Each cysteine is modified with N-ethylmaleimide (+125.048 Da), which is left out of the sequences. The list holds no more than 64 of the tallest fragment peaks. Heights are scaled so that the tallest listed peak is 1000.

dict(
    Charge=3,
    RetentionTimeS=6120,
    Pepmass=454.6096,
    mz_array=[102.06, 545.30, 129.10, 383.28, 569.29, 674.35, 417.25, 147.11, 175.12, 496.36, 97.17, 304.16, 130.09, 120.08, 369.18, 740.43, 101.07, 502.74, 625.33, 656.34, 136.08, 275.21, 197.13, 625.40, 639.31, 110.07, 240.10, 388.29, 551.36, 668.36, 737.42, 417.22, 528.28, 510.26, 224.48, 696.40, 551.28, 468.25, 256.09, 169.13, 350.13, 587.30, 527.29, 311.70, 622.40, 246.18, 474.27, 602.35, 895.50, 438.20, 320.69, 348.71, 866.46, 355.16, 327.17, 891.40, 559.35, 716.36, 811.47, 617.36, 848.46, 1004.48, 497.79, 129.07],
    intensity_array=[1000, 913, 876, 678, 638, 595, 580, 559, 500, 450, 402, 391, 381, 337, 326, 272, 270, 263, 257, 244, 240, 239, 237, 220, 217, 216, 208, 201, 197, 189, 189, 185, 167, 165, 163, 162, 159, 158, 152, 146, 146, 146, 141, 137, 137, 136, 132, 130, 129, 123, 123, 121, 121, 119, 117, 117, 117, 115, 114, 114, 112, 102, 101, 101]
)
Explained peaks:
y_1	147.11
y_2	275.21
y_3	388.29
y_4	551.36
y_5	622.40
y_5^2+	311.70
y_6	737.42
y_7	866.46
b_3	383.28
b_4	496.36
b_5	625.40
b_6	740.43
b_7	811.47
y_1-H2O	129.10
y_1-NH3	130.09
y_7-H2O	848.46
int(DAY)	350.13
E immonium	102.06
Y immonium	136.08
Interpretation: RLLLEDAYIKK
Conf.: 0.99
Other possibilities: none found
Modifications: none
Precursor error: -0.6 ppm
Matched intensity: 38%
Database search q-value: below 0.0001
Precursor neutral mass: 1360.807 Da
Order taken from the database: R1-L3
Likely interfering peptide: ETKDLVEQLER, 3+, precursor 453.91. Ions: y_1 175.12, y_2 304.16, y_3 417.25, y_4 545.30, b_5 587.30, y_5 674.35

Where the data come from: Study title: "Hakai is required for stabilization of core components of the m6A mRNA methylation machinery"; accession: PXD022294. Sample origin: Drosophila melanogaster. Recorded for this sample: strain: S2R+; material: cells; genotype: control knockdown (lacZ dsRNA). The peptides result from digestion with trypsin. Spectra were recorded on Q Exactive Plus using HCD fragmentation.